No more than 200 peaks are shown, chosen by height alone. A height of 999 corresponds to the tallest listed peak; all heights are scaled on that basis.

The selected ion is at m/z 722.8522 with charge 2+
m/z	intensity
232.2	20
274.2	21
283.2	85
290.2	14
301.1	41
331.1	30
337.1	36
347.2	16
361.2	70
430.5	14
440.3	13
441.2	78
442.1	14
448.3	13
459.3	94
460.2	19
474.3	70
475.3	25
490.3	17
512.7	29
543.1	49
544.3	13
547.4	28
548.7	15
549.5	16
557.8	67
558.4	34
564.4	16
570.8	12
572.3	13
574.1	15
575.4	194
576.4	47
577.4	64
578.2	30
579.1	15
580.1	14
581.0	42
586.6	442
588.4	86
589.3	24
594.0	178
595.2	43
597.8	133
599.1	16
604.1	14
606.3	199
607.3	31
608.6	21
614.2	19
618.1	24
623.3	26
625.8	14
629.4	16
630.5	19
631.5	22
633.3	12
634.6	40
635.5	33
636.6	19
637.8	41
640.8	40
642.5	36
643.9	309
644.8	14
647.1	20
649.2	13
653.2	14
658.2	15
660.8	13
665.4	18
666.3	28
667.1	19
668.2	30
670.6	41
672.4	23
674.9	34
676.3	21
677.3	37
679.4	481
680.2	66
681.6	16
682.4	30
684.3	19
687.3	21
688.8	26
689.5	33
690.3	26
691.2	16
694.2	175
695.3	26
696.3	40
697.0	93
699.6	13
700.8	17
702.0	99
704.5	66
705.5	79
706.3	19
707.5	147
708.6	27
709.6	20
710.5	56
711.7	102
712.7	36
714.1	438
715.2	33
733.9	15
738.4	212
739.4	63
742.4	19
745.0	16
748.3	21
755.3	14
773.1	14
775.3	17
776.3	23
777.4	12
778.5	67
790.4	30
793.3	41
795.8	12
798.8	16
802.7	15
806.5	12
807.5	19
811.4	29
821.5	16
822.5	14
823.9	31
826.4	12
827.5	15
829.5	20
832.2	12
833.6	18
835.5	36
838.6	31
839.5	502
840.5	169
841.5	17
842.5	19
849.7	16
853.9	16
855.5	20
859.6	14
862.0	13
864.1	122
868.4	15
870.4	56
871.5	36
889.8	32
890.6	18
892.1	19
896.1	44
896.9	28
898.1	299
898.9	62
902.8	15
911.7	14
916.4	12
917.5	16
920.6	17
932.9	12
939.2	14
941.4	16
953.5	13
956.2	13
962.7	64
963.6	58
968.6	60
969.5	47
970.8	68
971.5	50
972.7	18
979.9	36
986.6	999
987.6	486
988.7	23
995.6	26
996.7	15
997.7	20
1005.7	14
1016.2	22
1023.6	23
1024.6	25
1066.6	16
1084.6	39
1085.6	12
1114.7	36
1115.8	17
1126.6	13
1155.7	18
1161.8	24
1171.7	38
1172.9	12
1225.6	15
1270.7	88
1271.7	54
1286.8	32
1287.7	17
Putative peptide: SADGKFTYTIADR (near certain)
PTMs: none; Error: -6.6 ppm; Share of listed intensity explained: 54%; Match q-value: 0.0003; Protein: Uncharacterized protein (CHLRE_08g368850v5, A8J460); Measured neutral mass: 1443.690 Da; Order not fixed by the main ion series: A11-D12
Assignments: y3+ (361.2) | y4+ (474.3) | y5+ (575.4) | y6+ (738.4) | y7+ (839.5) | y8+ (986.6) | y9+ (1114.7) | y10+ (1171.7) | y10++ (586.6) | y11+ (1286.8) | y11++ (643.9) | y12++ (679.4) | b3+ (274.2) | b4+ (331.1) | b5+ (459.3) | b6+ (606.3) | b7+ (707.5) | b8+ (870.4) | b9+ (971.5) | b10+ (1084.6) | b12+ (1270.7) | y8-H2O+ (968.6) | b5-H2O+ (441.2) | b6-H2O+ (588.4) | b7-H2O+ (689.5) | p-H2O++ (714.1) | b5-H2O+ M+1 (442.1) | b5+ M+1 (460.2) | y4+ M+1 (475.3) | y5+ M+1 (576.4) | b6+ M+1 (607.3) | b7+ M+1 (708.6) | y6+ M+1 (739.4) | y7+ M+1 (840.5) | b8+ M+1 (871.5) | b9+ M+1 (972.7) | y8+ M+1 (987.6) | b10+ M+1 (1085.6) | y9+ M+1 (1115.8) | y10+ M+1 (1172.9) | b12+ M+1 (1271.7) | y11+ M+1 (1287.7)

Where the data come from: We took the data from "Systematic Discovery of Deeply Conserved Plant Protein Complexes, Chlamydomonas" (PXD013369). The analysed material came from Chlamydomonas reinhardtii. enzyme=trypsin. Fragment masses are of low resolution, good to about 0.5 m/z.